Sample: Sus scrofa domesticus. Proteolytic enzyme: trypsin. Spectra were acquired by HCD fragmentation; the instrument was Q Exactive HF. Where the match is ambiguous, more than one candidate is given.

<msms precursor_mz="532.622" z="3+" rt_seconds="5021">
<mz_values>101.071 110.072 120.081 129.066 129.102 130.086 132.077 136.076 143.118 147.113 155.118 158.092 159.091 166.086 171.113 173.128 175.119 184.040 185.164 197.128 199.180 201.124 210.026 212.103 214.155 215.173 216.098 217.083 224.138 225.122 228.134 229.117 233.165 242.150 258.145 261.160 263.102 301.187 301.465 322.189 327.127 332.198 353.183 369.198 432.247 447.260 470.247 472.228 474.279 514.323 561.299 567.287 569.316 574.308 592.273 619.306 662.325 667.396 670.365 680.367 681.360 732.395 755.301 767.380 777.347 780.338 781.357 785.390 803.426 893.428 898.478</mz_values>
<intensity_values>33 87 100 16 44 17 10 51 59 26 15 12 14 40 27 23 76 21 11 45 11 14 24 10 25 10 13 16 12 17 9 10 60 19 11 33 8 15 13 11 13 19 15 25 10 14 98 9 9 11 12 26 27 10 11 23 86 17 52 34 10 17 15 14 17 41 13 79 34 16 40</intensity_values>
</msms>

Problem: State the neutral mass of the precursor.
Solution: 1594.844 Da = 3 × (m/z − 1.00728).

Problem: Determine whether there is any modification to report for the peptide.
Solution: No, nothing to report.

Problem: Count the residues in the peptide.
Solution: 15 residues in total.

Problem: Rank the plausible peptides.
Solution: QLQTGGIIDTVTGHR, probability 99%

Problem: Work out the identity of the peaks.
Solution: 175.119 y1; 369.198 y3; 470.247 y4; 569.316 y5; 670.365 y6; 785.390 y7; 898.478 y8; 242.150 b2; 158.092 y1-NH3; 767.380 y7-H2O; 224.138 b2-H2O; 225.122 b2-NH3; 353.183 b3-NH3; 567.287 b6-H2O; 680.367 b7-H2O; 681.360 b7-NH3; 101.071 a1; 214.155 a2; 216.098 int(TGG); 228.134 int(GGI); 258.145 int(VTG); 110.072 imm(H)

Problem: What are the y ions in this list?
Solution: y1, y3, y4, y5, y6, y7 and y8.

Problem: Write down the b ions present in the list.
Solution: b2.